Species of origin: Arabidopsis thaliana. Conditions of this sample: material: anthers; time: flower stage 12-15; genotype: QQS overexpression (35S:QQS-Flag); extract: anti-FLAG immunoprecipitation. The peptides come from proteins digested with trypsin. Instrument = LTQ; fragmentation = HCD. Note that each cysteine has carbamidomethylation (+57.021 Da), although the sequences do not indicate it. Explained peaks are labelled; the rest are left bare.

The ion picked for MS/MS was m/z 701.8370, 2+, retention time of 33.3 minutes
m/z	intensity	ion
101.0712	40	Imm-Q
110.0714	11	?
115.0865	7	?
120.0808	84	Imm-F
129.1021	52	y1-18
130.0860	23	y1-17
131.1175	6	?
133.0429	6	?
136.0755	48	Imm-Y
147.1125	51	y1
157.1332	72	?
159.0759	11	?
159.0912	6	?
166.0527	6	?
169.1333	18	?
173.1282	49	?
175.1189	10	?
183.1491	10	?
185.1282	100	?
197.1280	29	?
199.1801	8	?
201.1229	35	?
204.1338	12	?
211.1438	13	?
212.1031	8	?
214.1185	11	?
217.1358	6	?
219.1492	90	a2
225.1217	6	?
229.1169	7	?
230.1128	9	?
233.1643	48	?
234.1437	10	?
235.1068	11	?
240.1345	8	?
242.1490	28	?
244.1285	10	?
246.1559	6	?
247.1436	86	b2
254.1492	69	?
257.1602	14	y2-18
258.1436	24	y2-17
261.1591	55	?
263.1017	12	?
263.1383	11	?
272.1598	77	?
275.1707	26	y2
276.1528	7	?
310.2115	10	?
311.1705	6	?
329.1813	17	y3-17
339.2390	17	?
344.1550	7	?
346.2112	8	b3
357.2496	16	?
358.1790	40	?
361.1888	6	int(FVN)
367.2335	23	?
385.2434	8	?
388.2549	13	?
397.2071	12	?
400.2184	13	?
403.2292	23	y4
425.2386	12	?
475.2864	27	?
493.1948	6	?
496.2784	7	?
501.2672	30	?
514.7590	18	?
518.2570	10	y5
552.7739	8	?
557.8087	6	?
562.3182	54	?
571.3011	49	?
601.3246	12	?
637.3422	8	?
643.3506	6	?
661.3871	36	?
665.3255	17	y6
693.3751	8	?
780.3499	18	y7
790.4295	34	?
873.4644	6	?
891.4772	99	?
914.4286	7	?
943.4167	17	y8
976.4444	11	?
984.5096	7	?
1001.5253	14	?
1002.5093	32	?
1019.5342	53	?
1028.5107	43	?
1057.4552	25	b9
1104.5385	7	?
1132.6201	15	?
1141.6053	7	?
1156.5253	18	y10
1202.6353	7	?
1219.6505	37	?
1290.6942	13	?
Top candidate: VFVNYDFDGAQK (0.99)
PTMs: none
Elemental formula: C65H91N15O20
Precursor error: +2.1 ppm
Intensity explained: 30%
Taxon: Arabidopsis thaliana
Precursor neutral mass: 1401.659 Da
Residues whose order the peaks leave open: V1-F2